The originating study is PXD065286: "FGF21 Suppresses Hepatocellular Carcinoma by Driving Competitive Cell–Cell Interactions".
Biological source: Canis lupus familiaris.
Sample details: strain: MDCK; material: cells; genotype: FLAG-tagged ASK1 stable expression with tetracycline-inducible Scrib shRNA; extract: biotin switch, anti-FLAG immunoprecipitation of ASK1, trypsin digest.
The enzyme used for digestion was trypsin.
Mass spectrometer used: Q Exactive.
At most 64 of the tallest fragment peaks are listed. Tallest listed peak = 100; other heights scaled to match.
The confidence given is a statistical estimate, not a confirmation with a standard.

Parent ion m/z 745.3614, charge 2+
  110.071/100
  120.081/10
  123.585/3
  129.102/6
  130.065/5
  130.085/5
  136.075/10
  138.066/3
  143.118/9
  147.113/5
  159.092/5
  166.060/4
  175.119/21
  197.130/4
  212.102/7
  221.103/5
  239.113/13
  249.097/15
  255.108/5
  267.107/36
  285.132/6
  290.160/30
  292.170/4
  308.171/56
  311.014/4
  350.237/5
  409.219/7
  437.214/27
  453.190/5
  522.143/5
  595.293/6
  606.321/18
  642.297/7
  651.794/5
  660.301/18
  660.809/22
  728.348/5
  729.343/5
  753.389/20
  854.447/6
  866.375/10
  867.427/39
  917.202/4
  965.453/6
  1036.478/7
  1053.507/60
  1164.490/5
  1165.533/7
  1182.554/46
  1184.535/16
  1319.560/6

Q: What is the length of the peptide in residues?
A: It contains 13 residues.

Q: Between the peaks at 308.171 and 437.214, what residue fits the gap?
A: The match is glutamate (E): gap 129.043, residue mass 129.043.

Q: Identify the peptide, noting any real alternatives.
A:
#1 GIHEWNFSASSVR: 0.99

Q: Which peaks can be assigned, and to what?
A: {"y1": 175.12, "y6": 606.32, "y7": 753.39, "y8": 867.43, "y9": 1053.51, "y10": 1182.55, "y11++": 660.30, "b3": 308.17, "b4": 437.21, "y9-NH3": 1036.48, "y10-NH3": 1165.53, "y11-NH3++": 651.79, "b3-H2O": 290.16, "a2": 143.12, "a4": 409.22, "internal-HE-CO": 239.11, "internal-HE-H2O": 249.10, "internal-HE": 267.11, "internal-HEW": 453.19, "H immonium": 110.07, "F immonium": 120.08, "W immonium": 159.09}

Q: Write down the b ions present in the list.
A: b3 and b4.

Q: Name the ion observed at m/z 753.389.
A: Ion: y7. m/z: 753.389. Corresponds to the last 7 residues (FSASSVR), charge 1+.